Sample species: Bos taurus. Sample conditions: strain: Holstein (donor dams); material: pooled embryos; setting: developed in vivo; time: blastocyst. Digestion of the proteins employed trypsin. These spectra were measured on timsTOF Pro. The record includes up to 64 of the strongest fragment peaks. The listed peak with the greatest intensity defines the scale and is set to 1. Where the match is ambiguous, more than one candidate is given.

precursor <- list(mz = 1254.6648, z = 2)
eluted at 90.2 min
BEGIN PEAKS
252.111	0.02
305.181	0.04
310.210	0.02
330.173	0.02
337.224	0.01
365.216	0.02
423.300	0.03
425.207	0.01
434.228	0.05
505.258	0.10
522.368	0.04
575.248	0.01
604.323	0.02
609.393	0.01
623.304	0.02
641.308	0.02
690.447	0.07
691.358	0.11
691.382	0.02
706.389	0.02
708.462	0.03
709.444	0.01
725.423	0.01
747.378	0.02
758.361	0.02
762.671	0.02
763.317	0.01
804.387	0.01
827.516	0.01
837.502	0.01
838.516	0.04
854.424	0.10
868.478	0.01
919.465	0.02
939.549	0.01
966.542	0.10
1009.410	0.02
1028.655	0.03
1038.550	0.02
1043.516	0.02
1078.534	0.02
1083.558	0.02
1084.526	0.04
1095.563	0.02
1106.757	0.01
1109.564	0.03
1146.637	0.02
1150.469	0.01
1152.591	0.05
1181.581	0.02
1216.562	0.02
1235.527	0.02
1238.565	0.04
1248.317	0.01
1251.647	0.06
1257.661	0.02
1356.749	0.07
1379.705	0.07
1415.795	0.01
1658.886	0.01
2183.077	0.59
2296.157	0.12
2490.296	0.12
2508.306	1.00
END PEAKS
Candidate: VILPVSVEEYQVGQLYSVAEASK 0.99
Modified residues: none
Elemental formula: C114H182N26O37
Calculated monoisotopic mass: 2507.3159 Da
Precursor mass error: -0.3 ppm
Backbone bonds with an ion: 18 of 22
Protein match: Phosphatidylinositol transfer protein alpha isoform (PITPNA, Q2HJ54)
Position in protein: 9-31
Measured neutral mass: 2507.315 Da
Peak labels:
y3 305.181
int. LPV 310.210
b4 423.300
y4 434.228
y5 505.258
b5 522.368
y6 604.323
b6 609.393
int. PVSVEE 641.308
b7-H2O 690.447
y7 691.358
b7 708.462
b8 837.502
y8 854.424
b9 966.542
y19 2+ 1043.516
y10-NH3 1078.534
y10 1095.563
y11 1152.591
y12 1251.647
b11 1257.661
b12 1356.749
y13 1379.705
y20 2183.077
y21 2296.157
precursor 2508.306